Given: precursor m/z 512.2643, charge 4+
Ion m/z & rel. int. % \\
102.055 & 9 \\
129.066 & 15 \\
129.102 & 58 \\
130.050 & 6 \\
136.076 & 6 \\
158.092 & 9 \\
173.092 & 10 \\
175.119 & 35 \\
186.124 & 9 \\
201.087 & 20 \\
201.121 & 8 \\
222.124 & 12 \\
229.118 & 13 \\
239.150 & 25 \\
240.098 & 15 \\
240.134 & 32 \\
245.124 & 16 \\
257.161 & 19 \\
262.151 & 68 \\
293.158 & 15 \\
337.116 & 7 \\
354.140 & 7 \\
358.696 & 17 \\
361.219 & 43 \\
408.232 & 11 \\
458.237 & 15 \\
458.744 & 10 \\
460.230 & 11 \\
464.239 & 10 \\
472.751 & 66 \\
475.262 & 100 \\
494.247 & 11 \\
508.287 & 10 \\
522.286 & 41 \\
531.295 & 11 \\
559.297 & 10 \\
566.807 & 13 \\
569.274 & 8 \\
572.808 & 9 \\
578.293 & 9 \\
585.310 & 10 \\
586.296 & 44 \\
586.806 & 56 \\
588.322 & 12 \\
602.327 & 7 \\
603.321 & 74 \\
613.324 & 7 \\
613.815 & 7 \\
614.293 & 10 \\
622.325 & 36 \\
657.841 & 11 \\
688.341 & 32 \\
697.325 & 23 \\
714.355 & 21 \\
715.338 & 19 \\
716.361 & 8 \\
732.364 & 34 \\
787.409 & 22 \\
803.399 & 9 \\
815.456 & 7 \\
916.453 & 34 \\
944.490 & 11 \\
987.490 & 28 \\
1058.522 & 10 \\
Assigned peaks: 175.12 is y1 +R, 262.15 is y2 +S, 361.22 is y3 +V, 475.26 is y4 +N, 603.32 is y5 +Q, 732.36 is y6 +E, 803.40 is y7 +A, 257.16 is b2 +KQ, 588.32 is b5 +PPH, 358.70 is b6²⁺ +Q, 815.46 is b7 +V, 408.23 is b7²⁺, 944.49 is b8 +E, 472.75 is b8²⁺, 522.29 is b9²⁺ +V, 586.81 is b10²⁺ +E, 622.33 is b11²⁺ +A, 657.84 is b12²⁺ +A, 158.09 is y1-NH3, 245.12 is y2-NH3, 458.24 is y4-NH3, 585.31 is y5-H2O, 586.30 is y5-NH3, 293.16 is y5-H2O²⁺, 714.36 is y6-H2O, 715.34 is y6-NH3, 239.15 is b2-H2O, 240.13 is b2-NH3, 464.24 is b8-NH3²⁺, 578.29 is b10-NH3²⁺, 613.32 is b11-H2O²⁺, 613.82 is b11-NH3²⁺, 173.09 is EA-CO internal, 201.09 is EA internal, 201.12 is VE-CO internal, 229.12 is VE internal, 460.23 is QPPH internal, 559.30 is PPHQV internal, 688.34 is PPHQVE internal, 102.06 is imm(E)
Ranking:
1. KQPPHQVEVEAAEQNVSR [99%]
Modifications: none
Formula: C86H140N28O30
Monoisotopic mass: 2045.0290 Da
Error: -0.4 ppm
Matched intensity: 74%
Neutral mass: 2045.028 Da
Stretches of unproven order: K1-Q2, P3-H5

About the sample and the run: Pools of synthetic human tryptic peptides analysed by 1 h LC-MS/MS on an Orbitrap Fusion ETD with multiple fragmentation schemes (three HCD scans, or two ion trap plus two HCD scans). The sample: run type: standard. How were the ions fragmented? By HCD. No biological sample was used; the peptides were synthesised.